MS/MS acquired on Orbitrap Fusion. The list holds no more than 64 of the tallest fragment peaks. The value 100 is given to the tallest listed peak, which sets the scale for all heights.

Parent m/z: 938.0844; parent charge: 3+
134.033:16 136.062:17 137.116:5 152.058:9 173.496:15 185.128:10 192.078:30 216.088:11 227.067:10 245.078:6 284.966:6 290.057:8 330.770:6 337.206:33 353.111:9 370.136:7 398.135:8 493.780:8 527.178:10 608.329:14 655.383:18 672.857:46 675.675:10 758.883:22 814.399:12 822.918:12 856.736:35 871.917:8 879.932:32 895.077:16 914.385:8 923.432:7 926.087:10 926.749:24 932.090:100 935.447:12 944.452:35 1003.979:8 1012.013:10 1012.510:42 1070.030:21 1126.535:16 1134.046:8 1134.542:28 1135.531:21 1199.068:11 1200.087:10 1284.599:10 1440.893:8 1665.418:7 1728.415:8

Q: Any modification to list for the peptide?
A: Yes, specifically a heavy SILAC label on K8, a heavy SILAC label on R23 and a heavy SILAC label on R24.

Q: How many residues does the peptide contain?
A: 24 amino acid residues.

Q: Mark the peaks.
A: 185.13 y1 | 337.21 y5++ | 493.78 y8++ | 608.33 y10++ | 672.86 y11++ | 758.88 y13++ | 822.92 y14++ | 879.93 y15++ | 944.45 y16++ | 1012.51 y17++ | 1070.03 y18++ | 1134.54 y19++ | 1199.07 y20++ | 1284.60 y22++ | 856.74 y22+++ | 895.08 y23+++ | 245.08 b2 | 814.40 y14-NH3++ | 935.45 y16-H2O++ | 1003.98 y17-NH3++ | 227.07 b2-H2O | 398.14 b4-H2O | 527.18 b5-H2O | 932.09 precursor-H2O+++

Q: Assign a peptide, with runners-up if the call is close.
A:
* EDGNEEDK[Label:13C(6)15N(2)]ENQGDETQGQQPPQR[Label:13C(6)15N(4)]R[Label:13C(6)15N(4)], probability 99%